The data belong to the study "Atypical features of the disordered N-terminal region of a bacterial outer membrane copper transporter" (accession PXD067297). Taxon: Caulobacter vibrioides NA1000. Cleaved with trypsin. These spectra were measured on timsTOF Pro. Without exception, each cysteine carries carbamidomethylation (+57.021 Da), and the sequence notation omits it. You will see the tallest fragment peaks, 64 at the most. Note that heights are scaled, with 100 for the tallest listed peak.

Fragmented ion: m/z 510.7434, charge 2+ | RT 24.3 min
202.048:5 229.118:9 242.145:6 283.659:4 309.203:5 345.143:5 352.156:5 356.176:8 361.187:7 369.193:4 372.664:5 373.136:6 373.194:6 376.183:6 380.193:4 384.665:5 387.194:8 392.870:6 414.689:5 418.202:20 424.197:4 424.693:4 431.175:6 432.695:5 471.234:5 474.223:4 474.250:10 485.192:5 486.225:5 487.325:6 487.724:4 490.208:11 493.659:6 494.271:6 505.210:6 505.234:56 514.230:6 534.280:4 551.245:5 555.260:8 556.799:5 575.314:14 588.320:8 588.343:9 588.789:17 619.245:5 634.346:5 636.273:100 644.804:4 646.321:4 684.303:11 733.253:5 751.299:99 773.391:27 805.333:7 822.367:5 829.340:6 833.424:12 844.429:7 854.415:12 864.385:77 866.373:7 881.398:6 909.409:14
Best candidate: GVLDMSGGER
How sure: confident, 99%
Modifications: none | Monoisotopic mass: 1019.4706 Da | Explained intensity: 49% | Bond coverage: 5 of 9 | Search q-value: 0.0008 | Protein's organism: Caulobacter vibrioides | Stretches of unproven order: G1-V2, G7-R10
Fragment ions: 229.118 [int(LD)] | 418.202 [y4] | 432.695 [y8++] | 505.234 [y5] | 619.245 [y6-NH3] | 636.273 [y6] | 751.299 [y7] | 864.385 [y8]